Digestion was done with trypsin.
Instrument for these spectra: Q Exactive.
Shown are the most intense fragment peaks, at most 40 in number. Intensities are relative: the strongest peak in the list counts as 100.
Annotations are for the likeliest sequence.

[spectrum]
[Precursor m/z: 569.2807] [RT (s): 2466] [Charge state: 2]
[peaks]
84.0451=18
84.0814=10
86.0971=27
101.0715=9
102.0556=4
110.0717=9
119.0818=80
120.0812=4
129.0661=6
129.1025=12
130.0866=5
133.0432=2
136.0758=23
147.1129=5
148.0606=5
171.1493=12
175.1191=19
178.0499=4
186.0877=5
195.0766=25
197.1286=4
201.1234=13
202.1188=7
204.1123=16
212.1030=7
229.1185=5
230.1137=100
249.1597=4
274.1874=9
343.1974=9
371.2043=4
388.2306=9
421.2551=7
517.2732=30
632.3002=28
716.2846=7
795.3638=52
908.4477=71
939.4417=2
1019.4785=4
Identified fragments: 175.1191 is y1 | 274.1874 is y2 | 388.2306 is y3 | 517.2732 is y4 | 632.3002 is y5 | 795.3638 is y6 | 908.4477 is y7 | 230.1137 is b2 | 343.1974 is b3 | 371.2043 is y3-NH3 | 1019.4785 is y8-NH3 | 212.1030 is b2-H2O | 202.1188 is a2 | 84.0451 is imm E-H2O | 86.0971 is imm L/I | 101.0715 is imm Q | 102.0556 is imm E | 136.0758 is imm Y
Match: TQLYDENVR
Probability: 0.99
Modified residues: none | Elemental formula: C48H76N14O18 | Share of listed intensity explained: 64% | Cleavages seen: 7 of 8 | Neutral mass: 1136.547 Da | Order not shown by the fragments: T1-Q2